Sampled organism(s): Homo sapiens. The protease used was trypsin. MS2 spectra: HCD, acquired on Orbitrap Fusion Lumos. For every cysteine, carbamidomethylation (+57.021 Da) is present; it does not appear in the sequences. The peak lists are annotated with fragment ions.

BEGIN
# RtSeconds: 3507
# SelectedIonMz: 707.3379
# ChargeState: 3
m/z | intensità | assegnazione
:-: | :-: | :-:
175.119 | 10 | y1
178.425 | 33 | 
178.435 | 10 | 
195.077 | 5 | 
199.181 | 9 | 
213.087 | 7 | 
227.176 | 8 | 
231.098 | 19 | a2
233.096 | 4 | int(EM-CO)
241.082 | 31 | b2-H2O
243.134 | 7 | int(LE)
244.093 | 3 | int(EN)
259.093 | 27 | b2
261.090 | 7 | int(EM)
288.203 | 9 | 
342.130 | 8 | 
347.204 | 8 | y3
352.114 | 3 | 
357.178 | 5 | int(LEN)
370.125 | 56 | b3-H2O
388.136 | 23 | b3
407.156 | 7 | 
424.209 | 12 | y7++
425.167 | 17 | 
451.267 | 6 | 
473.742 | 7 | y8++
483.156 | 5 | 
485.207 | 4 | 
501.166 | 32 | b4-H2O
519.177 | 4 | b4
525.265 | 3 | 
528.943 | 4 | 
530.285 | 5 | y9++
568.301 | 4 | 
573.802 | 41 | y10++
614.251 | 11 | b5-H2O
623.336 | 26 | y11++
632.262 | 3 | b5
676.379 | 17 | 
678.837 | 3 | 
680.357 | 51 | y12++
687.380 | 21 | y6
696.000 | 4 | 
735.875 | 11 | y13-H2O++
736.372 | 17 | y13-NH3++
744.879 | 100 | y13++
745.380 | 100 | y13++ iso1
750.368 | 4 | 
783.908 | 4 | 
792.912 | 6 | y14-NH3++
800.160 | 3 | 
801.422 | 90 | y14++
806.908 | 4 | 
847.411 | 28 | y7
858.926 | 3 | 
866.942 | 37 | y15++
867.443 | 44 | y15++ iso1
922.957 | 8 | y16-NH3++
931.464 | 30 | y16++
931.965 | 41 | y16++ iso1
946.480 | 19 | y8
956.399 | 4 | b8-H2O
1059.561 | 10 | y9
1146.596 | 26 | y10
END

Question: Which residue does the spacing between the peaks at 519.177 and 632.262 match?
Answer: Observed 113.085, residue mass 113.084, matched to leucine or isoleucine (L/I).

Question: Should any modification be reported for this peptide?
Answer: No.

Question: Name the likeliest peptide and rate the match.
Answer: EEEMLENVSLVCPKDATR, probability 99%

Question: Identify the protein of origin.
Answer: Apolipoprotein B-100 (APOB, P04114), residues 28 to 45.